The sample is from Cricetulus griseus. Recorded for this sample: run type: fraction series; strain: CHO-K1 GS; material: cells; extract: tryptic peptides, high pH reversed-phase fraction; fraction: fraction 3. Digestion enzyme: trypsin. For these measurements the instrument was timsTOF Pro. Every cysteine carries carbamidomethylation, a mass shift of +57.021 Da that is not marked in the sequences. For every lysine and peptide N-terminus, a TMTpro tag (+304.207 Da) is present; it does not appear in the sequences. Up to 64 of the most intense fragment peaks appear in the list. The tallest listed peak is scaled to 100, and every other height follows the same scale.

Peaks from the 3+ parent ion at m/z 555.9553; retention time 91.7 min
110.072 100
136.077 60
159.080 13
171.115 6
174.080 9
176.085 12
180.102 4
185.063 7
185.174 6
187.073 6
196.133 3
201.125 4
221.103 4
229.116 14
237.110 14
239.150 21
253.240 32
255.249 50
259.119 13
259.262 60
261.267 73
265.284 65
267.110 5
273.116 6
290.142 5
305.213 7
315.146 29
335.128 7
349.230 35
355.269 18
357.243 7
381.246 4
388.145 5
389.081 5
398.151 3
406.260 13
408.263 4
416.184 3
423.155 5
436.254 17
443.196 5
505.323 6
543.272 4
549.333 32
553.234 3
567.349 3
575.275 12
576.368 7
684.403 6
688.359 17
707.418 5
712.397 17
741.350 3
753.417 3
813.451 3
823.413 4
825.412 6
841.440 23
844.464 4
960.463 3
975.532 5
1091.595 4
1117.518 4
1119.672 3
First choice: MLYEHIVADDR
Confidence: secure
Mods: only the fixed ones
Molecular formula: C67[13C]7H117N17[15N]2O22S
Precursor mass error: -4.6 ppm
Cleavages seen: 7 of 10
Taxon: Cricetulus griseus
Neutral mass: 1664.844 Da
Residues whose order the peaks leave open: V7-D9, D10-R11
Labelled peaks:
110.072 → Imm-H
136.077 → Imm-Y
273.116 → y2-NH3
290.142 → y2
305.213 → cleaved tag
388.145 → y3-NH3
408.263 → a1
436.254 → b1
549.333 → b2
575.275 → y5
684.403 → a3
688.359 → y6
712.397 → b3
823.413 → b4-H2O
825.412 → y7
841.440 → b4
1091.595 → b6
1117.518 → y9